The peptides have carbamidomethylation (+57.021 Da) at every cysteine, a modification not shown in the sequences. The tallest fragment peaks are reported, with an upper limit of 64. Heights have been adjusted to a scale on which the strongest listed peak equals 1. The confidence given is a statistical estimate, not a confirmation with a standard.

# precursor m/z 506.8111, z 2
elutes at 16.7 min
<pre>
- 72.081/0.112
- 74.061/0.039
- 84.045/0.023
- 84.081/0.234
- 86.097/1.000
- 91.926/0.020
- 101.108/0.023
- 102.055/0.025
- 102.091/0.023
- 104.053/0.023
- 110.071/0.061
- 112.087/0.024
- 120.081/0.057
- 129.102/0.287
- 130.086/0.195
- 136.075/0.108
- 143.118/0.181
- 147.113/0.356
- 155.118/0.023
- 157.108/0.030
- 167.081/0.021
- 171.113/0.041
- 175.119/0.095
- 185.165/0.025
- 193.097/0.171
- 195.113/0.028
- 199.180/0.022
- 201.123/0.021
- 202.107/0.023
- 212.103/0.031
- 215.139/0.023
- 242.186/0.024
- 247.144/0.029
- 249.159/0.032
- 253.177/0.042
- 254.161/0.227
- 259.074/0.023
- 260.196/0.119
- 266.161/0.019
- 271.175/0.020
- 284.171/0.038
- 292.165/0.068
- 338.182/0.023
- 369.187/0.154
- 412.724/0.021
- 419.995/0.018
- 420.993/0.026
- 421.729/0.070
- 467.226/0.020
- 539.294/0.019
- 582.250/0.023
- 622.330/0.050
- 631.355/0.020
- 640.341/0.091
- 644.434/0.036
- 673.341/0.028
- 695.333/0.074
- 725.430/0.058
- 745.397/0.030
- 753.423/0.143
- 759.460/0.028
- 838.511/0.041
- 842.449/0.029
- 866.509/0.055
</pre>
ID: RPN[+0.9840]GLTLLK
Posterior probability: 99%
Modified residues: deamidation on N3
Formula: C45H81N13O13
Cleavages seen: 6 of 8
Protein: Gamma-glutamyl phosphate reductase (proA, F4LRA8)
Location: 100-108
Precursor neutral mass: 1011.608 Da
Peak assignments: Imm-L/I (86.097), y_1 (147.113), y_1-H2O (129.102), Imm-K-NH3 (84.081), b_2 (254.161), y_1-NH3 (130.086), internal GL-CO (143.118), b_3 (369.187), b_7 (753.423), y_2 (260.196), b_6 (640.341), a_7 (725.430), b_8 (866.509), b_6-H2O (622.330), a_8 (838.511), internal GL (171.113), Imm-T (74.061), y_6 (644.434), y_7 (759.460), y_2-H2O (242.186), Imm-R-NH3 (112.087), Imm-K (101.108), internal LT (215.139), b_5 (539.294)

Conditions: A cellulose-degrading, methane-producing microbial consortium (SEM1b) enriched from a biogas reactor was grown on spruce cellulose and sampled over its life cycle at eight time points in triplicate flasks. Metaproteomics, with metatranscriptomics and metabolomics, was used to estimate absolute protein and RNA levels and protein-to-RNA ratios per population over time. Sample conditions: organism: SEM1b microbial consortium (Ruminiclostridium thermocellum, Coprothermobacter proteolyticus, Methanothermobacter thermautotrophicus and others); material: cells from culture; medium: spruce cellulose medium; time: 13 h. Proteolysis was carried out with trypsin. Fragmentation: HCD; instrument: Q Exactive.